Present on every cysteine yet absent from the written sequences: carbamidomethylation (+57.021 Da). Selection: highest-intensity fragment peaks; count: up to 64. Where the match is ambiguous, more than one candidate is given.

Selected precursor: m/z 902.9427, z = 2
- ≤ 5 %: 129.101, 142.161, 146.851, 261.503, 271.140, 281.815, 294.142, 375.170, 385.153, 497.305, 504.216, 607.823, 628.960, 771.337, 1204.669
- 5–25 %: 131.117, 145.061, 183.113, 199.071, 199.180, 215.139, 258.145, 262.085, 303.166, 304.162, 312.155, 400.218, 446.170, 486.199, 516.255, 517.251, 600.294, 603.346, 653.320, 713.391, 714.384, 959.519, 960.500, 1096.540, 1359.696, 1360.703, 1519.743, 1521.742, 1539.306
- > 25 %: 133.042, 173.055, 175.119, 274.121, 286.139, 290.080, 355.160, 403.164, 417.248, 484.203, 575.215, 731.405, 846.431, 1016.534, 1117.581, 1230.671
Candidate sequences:
1. [Carbamyl]-EICELTGIDQSVLER, confident
Formula: C74H125N21O29S; Error: +2.0 ppm; Share of listed intensity explained: 79%; Backbone bonds with an ion: 13 of 14; Protein: Unconventional myosin-Ib (MYO1B, O43795); Species: Homo sapiens; Observed mass: 1803.871 Da; Residues the ladder does not order: S11-V12
Fragment assignments:
m/z 175.119: y1
m/z 304.162: y2
m/z 417.248: y3
m/z 603.346: y5
m/z 731.405: y6
m/z 846.431: y7
m/z 959.519: y8
m/z 1016.534: y9
m/z 1117.581: y10
m/z 1230.671: y11
m/z 1359.696: y12
m/z 1519.743: y13
m/z 173.055: b1
m/z 286.139: b2
m/z 446.170: b3
m/z 575.215: b4
m/z 400.218: y3-NH3
m/z 713.391: y6-H2O
m/z 714.384: y6-NH3
m/z 771.337: b6-H2O
m/z 145.061: a1
m/z 258.145: a2
m/z 215.139: internal-LT
m/z 262.085: internal-CE-CO
m/z 274.121: internal-IC
m/z 290.080: internal-CE
m/z 385.153: internal-ICE-H2O
m/z 403.164: internal-ICE
m/z 133.042: Imm-C(cam)
m/z 1360.703: y12 M+1

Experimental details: organism=Homo sapiens. Recorded for this sample: material: lung tissue; clinical group: adjacent non-tumor lung; method: label-free LC-MS/MS, Q Exactive, basic reversed-phase fractionation; fraction: bRPLC fraction 12. Proteolytic enzyme: trypsin. Tandem mass spectra were obtained by HCD.